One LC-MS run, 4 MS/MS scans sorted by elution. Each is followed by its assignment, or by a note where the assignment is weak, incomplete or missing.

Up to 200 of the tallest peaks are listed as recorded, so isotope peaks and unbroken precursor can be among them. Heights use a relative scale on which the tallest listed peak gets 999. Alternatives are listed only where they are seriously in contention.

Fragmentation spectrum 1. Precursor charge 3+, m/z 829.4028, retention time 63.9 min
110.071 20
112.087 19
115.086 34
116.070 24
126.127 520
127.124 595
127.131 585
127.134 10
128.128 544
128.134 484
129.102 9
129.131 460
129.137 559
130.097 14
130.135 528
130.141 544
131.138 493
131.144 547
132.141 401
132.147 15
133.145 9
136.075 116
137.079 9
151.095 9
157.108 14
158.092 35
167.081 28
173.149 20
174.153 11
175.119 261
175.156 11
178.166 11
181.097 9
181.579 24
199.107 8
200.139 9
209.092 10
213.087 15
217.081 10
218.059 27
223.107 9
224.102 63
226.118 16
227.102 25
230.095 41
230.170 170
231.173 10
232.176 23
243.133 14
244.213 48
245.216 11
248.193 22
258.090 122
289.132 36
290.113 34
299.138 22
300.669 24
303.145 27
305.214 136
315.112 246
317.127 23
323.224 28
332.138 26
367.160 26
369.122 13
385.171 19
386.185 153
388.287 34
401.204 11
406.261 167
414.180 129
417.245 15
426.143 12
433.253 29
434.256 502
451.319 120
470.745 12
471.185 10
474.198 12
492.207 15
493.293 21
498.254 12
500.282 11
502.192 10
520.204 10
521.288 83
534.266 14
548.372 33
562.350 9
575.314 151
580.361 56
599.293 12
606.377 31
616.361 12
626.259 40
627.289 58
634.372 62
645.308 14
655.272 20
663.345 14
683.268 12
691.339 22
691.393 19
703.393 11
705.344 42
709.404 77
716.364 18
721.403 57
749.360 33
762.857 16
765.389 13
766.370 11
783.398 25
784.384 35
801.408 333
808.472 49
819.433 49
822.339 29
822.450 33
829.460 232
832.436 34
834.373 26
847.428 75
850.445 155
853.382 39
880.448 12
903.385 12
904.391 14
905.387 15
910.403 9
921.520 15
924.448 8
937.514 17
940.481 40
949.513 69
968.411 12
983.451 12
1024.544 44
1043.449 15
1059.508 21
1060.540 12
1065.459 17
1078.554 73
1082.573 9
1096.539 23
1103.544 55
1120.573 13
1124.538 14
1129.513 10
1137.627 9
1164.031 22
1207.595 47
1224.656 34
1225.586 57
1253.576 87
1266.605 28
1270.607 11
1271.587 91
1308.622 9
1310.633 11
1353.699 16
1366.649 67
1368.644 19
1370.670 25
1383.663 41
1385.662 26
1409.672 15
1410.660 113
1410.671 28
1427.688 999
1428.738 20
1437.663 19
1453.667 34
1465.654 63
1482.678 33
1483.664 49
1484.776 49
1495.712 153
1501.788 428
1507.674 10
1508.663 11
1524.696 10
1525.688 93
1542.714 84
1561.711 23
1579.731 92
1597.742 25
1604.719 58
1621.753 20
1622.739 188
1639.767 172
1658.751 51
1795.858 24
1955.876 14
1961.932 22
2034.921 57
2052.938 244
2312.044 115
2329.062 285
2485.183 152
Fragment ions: [(1427.688, "y12"), (127.124, "tag reporter"), (127.131, "tag reporter"), (129.137, "tag reporter"), (131.144, "tag reporter"), (130.141, "tag reporter"), (128.128, "tag reporter"), (130.135, "tag reporter"), (126.127, "tag reporter"), (434.256, "b1"), (131.138, "tag reporter"), (128.134, "tag reporter"), (129.131, "tag reporter"), (132.141, "tag reporter"), (801.408, "y7"), (175.119, "y1"), (315.112, "int PC(+57.02)G"), (2052.938, "y18"), (1622.739, "y14-NH3"), (1639.767, "y14"), (406.261, "a1"), (575.314, "y5"), (305.214, "tag ion"), (414.180, "int PC(+57.02)GV"), (258.090, "int PC(+57.02)"), (136.075, "Y immonium"), (1410.660, "y12-NH3"), (1525.688, "y13-NH3"), (1542.714, "y13"), (847.428, "b5"), (2034.921, "y18-H2O"), (1103.544, "y9-NH3"), (819.433, "a5"), (705.344, "y12-H2O^2"), (230.095, "int PC(+57.02)-CO"), (940.481, "y8-NH3"), (626.259, "int PC(+57.02)GVPN(+0.98)"), (158.092, "y1-NH3"), (784.384, "y7-NH3"), (1266.605, "y10-NH3"), (218.059, "int C(+57.02)G"), (227.102, "int PE"), (1370.670, "y11"), (783.398, "y7-H2O"), (1795.858, "y16"), (317.127, "int C(+57.02)GV"), (691.339, "b3"), (1059.508, "b7"), (1621.753, "y14-H2O"), (385.171, "int PEGT"), (112.087, "R-NH3 immonium"), (762.857, "y13-H2O^2"), (213.087, "int PN(+0.98)"), (1409.672, "y12-H2O"), (132.147, "tag reporter"), (417.245, "y3"), (1955.876, "y17"), (243.133, "int LE"), (663.345, "a3"), (157.108, "y1-H2O"), (1120.573, "y9"), (599.293, "y16^3"), (498.254, "int PEGTL"), (683.268, "int PN(+0.98)GSYY"), (470.745, "y8-NH3^2"), (500.282, "y4-H2O"), (401.204, "y7^2"), (127.134, "tag reporter"), (471.185, "int GSYY"), (1524.696, "y13-H2O"), (209.092, "int PE-H2O"), (520.204, "int PN(+0.98)GSY"), (133.145, "tag reporter"), (137.079, "Y immonium 13C"), (199.107, "int PE-CO")]
Proposed peptide: (+304.21)-EPC(+57.02)GVPN(+0.98)GSYYRPEGTLER, very high
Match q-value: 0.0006
Protein: Tensin-2 (Tns2, Q8CGB6)

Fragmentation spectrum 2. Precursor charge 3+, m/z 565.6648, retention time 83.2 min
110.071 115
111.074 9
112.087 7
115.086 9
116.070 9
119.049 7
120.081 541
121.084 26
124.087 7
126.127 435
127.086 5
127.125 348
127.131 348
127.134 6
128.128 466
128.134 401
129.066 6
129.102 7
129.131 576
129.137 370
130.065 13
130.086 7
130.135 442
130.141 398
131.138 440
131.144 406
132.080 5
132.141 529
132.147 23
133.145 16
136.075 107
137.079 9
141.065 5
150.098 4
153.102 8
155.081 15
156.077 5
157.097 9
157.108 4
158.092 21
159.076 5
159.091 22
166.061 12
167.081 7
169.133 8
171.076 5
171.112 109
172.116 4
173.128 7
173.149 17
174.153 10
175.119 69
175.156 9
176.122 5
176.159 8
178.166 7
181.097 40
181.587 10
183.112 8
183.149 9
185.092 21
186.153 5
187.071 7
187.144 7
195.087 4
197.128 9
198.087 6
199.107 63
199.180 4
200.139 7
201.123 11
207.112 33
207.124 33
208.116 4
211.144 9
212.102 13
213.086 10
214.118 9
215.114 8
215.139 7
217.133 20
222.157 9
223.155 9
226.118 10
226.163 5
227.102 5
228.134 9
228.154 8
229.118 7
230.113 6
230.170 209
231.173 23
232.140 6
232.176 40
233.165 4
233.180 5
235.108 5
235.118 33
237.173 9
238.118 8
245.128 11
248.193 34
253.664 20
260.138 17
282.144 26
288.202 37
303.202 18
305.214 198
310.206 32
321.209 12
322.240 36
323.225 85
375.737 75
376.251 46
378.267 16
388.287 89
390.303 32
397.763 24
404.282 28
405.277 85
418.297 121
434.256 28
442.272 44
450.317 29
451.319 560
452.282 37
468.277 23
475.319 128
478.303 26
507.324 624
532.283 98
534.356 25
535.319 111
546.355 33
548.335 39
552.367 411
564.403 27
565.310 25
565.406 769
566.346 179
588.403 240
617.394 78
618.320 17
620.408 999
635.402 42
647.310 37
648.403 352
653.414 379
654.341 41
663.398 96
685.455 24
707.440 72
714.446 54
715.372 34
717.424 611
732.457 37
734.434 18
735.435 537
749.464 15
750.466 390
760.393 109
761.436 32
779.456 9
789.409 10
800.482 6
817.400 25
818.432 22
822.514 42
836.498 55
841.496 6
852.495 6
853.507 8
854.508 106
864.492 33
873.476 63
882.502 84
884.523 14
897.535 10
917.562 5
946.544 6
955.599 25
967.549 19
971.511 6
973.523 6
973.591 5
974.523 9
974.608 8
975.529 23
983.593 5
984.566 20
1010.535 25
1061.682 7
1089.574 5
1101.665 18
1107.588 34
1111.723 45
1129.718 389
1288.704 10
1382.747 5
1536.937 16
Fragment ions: [(129.131, "tag reporter"), (132.141, "tag reporter"), (128.128, "tag reporter"), (130.135, "tag reporter"), (131.138, "tag reporter"), (126.127, "tag reporter"), (131.144, "tag reporter"), (128.134, "tag reporter"), (130.141, "tag reporter"), (129.137, "tag reporter"), (127.125, "tag reporter"), (127.131, "tag reporter"), (588.403, "b3"), (305.214, "tag ion"), (475.319, "b2"), (110.071, "H immonium"), (760.393, "y8"), (532.283, "y6"), (175.119, "y1"), (873.476, "y9"), (376.251, "b1"), (822.514, "b5"), (647.310, "y7"), (1107.588, "y11"), (1010.535, "y10"), (685.455, "b4"), (132.147, "tag reporter"), (158.092, "y1-NH3"), (133.145, "tag reporter"), (111.074, "H immonium 13C"), (215.114, "y2-NH3"), (112.087, "R-NH3 immonium"), (127.134, "tag reporter"), (232.140, "y2"), (176.122, "y1 13C"), (1089.574, "y11-H2O"), (157.108, "y1-H2O")]
Proposed peptide: (+304.21)-AVLPHILDTGAAGR, high
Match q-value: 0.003
Protein: Protein disulfide-isomerase A6 (Pdia6, Q922R8)

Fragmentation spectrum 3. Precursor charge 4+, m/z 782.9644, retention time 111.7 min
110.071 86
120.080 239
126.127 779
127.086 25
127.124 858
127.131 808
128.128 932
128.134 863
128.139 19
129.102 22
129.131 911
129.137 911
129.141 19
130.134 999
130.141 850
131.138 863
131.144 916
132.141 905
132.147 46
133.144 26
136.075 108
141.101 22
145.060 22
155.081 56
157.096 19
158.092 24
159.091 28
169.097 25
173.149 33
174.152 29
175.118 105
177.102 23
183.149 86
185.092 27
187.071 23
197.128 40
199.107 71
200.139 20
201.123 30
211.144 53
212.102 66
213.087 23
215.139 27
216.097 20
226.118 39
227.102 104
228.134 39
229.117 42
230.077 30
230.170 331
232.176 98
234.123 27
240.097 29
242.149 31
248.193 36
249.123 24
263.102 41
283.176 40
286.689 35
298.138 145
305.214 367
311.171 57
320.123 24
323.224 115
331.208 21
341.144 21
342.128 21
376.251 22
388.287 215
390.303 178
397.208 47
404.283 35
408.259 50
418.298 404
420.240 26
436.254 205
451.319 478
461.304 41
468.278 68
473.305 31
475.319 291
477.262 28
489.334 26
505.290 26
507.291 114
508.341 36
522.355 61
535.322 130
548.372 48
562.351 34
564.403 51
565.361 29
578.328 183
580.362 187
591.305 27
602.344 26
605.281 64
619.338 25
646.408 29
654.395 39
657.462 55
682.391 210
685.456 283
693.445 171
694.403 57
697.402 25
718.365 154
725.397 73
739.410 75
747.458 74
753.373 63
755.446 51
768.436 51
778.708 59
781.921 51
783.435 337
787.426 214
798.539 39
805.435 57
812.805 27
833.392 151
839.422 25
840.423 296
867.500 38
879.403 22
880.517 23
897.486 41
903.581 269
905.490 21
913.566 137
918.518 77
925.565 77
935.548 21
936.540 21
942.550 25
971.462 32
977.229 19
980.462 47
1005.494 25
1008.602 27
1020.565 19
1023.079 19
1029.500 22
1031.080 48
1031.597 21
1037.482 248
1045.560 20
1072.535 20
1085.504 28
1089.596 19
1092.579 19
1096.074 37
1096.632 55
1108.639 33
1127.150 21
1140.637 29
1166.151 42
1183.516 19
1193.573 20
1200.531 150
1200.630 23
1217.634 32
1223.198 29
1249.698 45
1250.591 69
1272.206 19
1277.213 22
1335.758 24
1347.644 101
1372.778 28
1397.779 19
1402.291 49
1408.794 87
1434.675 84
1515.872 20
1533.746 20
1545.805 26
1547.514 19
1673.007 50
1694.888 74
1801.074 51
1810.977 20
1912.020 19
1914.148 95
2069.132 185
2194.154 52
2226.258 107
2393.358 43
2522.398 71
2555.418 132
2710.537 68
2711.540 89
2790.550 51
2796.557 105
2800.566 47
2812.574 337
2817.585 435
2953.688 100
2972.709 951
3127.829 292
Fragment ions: [(130.134, "tag reporter"), (128.128, "tag reporter"), (131.144, "tag reporter"), (129.131, "tag reporter"), (129.137, "tag reporter"), (132.141, "tag reporter"), (128.134, "tag reporter"), (131.138, "tag reporter"), (127.124, "tag reporter"), (130.141, "tag reporter"), (127.131, "tag reporter"), (126.127, "tag reporter"), (451.319, "y1"), (418.298, "b1"), (305.214, "tag ion"), (475.319, "b2"), (685.456, "b4"), (903.581, "y5"), (580.362, "y2"), (390.303, "a1"), (693.445, "y3"), (913.566, "b6"), (2226.258, "b15"), (1914.148, "y11"), (1694.888, "b13"), (778.708, "precursor-NH3^4"), (657.462, "a4"), (1096.632, "b8-H2O"), (1801.074, "y10"), (1673.007, "y9"), (132.147, "tag reporter"), (1166.151, "y15^2"), (798.539, "b5"), (562.351, "y2-H2O"), (1108.639, "y14^2"), (133.144, "tag reporter"), (128.139, "tag reporter"), (129.141, "tag reporter")]
Proposed peptide: (+304.21)-IGPILDNSTLQSEVK(+304.21)PILEK(+304.21) + a sodium ion in place of a proton (+21.982 Da) (site open), high
Protein: Serine/threonine-protein phosphatase 2A 65 kDa regulatory subunit A alpha isoform (Ppp2r1a, Q76MZ3)

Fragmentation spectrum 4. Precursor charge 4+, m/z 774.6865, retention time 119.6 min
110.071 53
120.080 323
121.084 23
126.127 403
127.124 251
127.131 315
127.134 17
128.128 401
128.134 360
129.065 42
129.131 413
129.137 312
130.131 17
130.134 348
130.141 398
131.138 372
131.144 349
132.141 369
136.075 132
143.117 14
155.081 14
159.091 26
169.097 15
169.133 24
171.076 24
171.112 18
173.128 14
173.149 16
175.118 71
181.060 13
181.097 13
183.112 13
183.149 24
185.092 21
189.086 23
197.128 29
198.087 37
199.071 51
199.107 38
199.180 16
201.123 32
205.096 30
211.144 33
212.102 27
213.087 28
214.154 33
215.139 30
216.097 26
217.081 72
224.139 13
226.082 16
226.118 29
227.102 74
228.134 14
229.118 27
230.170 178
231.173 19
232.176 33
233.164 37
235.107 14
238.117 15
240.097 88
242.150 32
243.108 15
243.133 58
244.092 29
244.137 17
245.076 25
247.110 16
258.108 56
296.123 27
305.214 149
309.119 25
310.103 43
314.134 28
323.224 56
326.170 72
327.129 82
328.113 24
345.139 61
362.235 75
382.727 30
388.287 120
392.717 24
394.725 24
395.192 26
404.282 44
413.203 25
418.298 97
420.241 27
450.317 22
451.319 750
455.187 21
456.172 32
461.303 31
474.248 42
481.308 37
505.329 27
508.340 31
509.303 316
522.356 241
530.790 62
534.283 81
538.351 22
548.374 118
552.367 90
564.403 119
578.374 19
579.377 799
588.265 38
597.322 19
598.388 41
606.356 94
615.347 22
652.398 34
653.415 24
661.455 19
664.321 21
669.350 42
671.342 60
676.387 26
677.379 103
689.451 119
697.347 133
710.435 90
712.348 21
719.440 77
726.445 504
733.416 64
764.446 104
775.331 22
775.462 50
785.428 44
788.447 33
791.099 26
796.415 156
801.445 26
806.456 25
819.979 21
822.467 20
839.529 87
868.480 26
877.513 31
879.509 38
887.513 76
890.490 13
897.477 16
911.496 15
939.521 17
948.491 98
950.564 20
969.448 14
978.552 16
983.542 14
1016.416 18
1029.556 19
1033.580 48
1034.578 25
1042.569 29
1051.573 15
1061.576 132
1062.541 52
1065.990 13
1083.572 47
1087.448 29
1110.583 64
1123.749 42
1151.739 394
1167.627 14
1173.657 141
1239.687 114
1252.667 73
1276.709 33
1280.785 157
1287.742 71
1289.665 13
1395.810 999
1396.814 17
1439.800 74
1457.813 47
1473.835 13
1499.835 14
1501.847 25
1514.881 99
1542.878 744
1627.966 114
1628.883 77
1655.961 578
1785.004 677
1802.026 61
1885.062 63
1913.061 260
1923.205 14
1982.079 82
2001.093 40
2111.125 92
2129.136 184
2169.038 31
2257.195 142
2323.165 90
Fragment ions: [(451.319, "y1"), (129.131, "tag reporter"), (126.127, "tag reporter"), (128.128, "tag reporter"), (130.141, "tag reporter"), (131.138, "tag reporter"), (132.141, "tag reporter"), (128.134, "tag reporter"), (131.144, "tag reporter"), (130.134, "tag reporter"), (127.131, "tag reporter"), (129.137, "tag reporter"), (127.124, "tag reporter"), (305.214, "tag ion"), (1173.657, "b7"), (136.075, "Y immonium"), (552.367, "y2"), (710.435, "y4"), (534.283, "b2"), (530.790, "b6^2"), (671.342, "b3"), (110.071, "H immonium"), (474.248, "b5^2"), (1042.569, "b6-H2O"), (653.415, "y3"), (392.717, "b4^2"), (130.131, "tag reporter"), (127.134, "tag reporter")]
Proposed peptide: (+304.21)-NDHLYILLSTLEPTDAGILGTTK(+304.21) via the M+2 peak, moderate

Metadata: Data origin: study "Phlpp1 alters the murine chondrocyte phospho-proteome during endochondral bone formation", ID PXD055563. Taxonomy: Mus musculus. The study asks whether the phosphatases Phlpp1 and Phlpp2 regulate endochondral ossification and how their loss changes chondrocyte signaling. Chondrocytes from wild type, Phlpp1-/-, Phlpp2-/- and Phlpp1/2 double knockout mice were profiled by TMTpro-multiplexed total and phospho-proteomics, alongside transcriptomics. Sample conditions: material: chondrocytes; extract: total protein (unenriched); fraction: 01. The peptides result from digestion with trypsin. The spectra were recorded on Orbitrap Fusion Lumos.